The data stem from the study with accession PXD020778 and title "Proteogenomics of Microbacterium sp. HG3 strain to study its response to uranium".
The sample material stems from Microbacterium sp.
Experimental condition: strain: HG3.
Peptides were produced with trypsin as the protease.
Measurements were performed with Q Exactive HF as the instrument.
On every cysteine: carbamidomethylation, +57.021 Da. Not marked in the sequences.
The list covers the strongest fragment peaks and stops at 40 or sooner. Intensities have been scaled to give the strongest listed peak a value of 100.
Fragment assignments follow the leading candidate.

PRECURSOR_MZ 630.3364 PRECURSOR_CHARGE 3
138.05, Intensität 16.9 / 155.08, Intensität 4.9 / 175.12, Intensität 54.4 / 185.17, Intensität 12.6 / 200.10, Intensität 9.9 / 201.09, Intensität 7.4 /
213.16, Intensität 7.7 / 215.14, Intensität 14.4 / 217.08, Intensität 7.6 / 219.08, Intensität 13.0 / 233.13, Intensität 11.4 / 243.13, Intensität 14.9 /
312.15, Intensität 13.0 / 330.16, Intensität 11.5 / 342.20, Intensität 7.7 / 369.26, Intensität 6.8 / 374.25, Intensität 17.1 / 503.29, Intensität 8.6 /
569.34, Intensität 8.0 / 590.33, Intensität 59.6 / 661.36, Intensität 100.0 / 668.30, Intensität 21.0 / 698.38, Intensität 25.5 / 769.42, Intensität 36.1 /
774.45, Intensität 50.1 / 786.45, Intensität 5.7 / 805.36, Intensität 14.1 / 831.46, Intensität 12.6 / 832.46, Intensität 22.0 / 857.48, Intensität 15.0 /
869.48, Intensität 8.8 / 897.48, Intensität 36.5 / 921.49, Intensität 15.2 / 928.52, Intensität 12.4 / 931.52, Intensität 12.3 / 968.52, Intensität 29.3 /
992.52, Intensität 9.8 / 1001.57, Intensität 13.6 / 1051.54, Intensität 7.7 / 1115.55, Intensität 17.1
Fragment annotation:
  175.12 y1+ +R
  374.25 y3+ +AK
  503.29 y4+ +E
  590.33 y5+ +S
  661.36 y6+ +A
  774.45 y7+ +I
  921.49 y8+ +M(ox)
  992.52 y9+ +A
  213.16 b2+ +VL
  369.26 b3+ +R
  569.34 b5+ +AE
  698.38 b6+ +E
  769.42 b7+ +A
  897.48 b8+ +Q
  968.52 b9+ +A
  1115.55 b10+ +M(ox)
  857.48 y8-CH4SO+
  928.52 y9-CH4SO+
  185.17 a2+
  869.48 a8+
  200.10 int AQ
  201.09 int AE
  217.08 int SE
  219.08 int AM(ox)
Possible sequences:
1. VLRAEEAQAM(ox)IASEAKR (prob. 0.99)
Modifications: oxidation on M10 | Formula: C78H137N25O27S | Calculated monoisotopic mass: 1887.9836 Da | Share of listed intensity explained: 74% | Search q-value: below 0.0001 | Precursor neutral mass: 1887.987 Da